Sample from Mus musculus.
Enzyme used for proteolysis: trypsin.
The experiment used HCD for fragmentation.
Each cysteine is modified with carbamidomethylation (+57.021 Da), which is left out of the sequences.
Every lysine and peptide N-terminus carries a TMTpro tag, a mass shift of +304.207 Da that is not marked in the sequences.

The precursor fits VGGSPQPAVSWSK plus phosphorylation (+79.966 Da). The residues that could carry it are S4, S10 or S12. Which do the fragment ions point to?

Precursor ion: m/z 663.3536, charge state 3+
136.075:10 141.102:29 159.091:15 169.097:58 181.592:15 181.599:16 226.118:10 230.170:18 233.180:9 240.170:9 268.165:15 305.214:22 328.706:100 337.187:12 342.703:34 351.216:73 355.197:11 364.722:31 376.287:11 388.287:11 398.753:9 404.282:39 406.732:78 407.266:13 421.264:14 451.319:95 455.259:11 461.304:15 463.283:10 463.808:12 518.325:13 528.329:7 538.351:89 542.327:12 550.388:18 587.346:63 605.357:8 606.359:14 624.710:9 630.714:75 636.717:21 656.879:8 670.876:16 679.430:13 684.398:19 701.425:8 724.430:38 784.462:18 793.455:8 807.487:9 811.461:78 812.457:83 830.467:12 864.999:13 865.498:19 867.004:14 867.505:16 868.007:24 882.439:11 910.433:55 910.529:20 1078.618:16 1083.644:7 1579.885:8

Position of the modification: S4. Written out: VGGS[Phospho]PQPAVSWSK. The ion evidence from y4 at 811.461, b6 at 910.433 and y5 at 910.529 matches a modified S4 and not a modification on S10. Modification at S4 explains y2 at 538.351, y4 at 811.461 and b6 at 910.433; modification at S12 does not.

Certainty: 0.99
Matched peaks: 159.09 [immonium W], 268.17 [internal PAV], 305.21 [whole tag], 355.20 [internal PAVS], 376.29 [a1], 404.28 [b1], 451.32 [y1], 461.30 [b2], 518.33 [b3], 538.35 [y2], 587.35 [b4-H3PO4], 684.40 [b5-H3PO4], 724.43 [y3], 793.46 [y4-H2O], 811.46 [y4], 812.46 [b6-H3PO4], 882.44 [a6], 910.43 [b6], 910.53 [y5], 1078.62 [y7]